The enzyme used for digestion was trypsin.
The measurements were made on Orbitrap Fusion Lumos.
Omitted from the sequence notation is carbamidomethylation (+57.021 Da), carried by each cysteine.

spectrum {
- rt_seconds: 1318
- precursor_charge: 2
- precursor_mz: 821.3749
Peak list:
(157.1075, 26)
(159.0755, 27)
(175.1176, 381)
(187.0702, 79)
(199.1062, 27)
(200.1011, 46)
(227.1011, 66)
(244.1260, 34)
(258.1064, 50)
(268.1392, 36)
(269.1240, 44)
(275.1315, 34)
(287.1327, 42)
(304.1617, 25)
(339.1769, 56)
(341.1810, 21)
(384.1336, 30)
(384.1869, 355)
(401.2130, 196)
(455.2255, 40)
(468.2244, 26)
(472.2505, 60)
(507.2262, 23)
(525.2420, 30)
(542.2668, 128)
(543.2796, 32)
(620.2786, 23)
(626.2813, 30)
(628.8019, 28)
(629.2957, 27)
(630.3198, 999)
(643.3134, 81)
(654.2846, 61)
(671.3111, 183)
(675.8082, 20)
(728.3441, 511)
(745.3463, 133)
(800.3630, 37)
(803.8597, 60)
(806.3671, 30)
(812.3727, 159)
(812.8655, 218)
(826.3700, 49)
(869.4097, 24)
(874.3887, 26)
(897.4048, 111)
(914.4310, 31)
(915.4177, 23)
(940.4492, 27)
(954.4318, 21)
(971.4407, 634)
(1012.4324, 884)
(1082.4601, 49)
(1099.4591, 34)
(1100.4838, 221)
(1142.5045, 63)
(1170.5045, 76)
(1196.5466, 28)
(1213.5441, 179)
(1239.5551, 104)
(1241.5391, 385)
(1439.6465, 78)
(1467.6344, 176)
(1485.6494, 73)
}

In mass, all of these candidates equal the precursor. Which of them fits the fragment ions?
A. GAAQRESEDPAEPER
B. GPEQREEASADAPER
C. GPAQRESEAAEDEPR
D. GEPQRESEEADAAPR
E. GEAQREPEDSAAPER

E

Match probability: 99%
Fragment matches: y1 at 175.1176 | y2 at 304.1617 | y3 at 401.2130 | y4 at 472.2505 | y6 at 630.3198 | y7 at 745.3463 | y8 at 874.3887 | y9 at 971.4407 | y10 at 1100.4838 | y11++ at 628.8019 | y13++ at 728.3441 | b2 at 187.0702 | b3 at 258.1064 | b5 at 542.2668 | b6 at 671.3111 | b8 at 897.4048 | b9 at 1012.4324 | b10 at 1099.4591 | b11 at 1170.5045 | b12 at 1241.5391 | b14 at 1467.6344 | y1-H2O at 157.1075 | y2-NH3 at 287.1327 | y3-NH3 at 384.1869 | y4-NH3 at 455.2255 | y11-NH3 at 1239.5551 | y11-NH3++ at 620.2786 | b5-NH3 at 525.2420 | b6-NH3 at 654.2846 | a2 at 159.0755 | a6 at 643.3134 | a8 at 869.4097 | a11 at 1142.5045 | a12 at 1213.5441 | a14 at 1439.6465 | precursor-H2O++ at 812.3727 | precursor-NH3++ at 812.8655 | int(EP-CO) at 199.1062 | int(AQ) at 200.1011 | int(EP) at 227.1011